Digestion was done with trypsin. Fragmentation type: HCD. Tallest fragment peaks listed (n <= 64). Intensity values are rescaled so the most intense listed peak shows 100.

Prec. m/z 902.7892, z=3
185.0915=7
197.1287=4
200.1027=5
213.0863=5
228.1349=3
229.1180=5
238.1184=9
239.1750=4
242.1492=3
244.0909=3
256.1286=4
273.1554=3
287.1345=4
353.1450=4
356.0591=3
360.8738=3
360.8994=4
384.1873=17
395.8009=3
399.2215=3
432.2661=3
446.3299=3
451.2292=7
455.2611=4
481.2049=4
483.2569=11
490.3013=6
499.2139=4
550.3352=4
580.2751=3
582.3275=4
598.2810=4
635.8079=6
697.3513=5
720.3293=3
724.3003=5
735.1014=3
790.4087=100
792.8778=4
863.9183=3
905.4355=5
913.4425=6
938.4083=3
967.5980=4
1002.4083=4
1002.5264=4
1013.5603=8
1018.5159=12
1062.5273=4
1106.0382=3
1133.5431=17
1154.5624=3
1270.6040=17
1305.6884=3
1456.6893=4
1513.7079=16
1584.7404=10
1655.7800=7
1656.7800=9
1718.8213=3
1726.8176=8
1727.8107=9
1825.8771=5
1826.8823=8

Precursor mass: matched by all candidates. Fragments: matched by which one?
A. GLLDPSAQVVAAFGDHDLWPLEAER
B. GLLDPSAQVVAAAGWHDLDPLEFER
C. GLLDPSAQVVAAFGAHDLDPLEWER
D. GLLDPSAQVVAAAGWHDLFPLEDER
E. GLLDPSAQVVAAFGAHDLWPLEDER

(B)
Matched ions (b and y): 12 for A, 21 for B, 11 for C, 18 for D and 11 for E.

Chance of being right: 99%
Ions assigned: internal PS at 185.0915, internal AQ at 200.1027, internal DP at 213.0863, internal QV at 228.1349, internal LD at 229.1180, internal PSA-H2O at 238.1184, internal VAA at 242.1492, internal PSA at 256.1286, y(2)-NH3 at 287.1345, internal PSAQ at 384.1873, b(4) at 399.2215, y(3) at 451.2292, internal HDLD at 481.2049, internal PSAQV at 483.2569, y(4) at 580.2751, internal PSAQVV at 582.3275, y(10) 2+ at 635.8079, y(11)-NH3 2+ at 720.3293, y(6) at 790.4087, y(13) 2+ at 792.8778, y(15) 2+ at 863.9183, y(7) at 905.4355, y(16) 2+ at 913.4425, y(8) at 1018.5159, y(19) 2+ at 1062.5273, y(20) 2+ at 1106.0382, y(9) at 1133.5431, y(21) 2+ at 1154.5624, y(10) at 1270.6040, y(11) at 1456.6893, y(12) at 1513.7079, y(13) at 1584.7404, y(14) at 1655.7800, y(14) M+1 at 1656.7800, y(15) at 1726.8176, y(15) M+1 at 1727.8107, y(16) at 1825.8771, y(16) M+1 at 1826.8823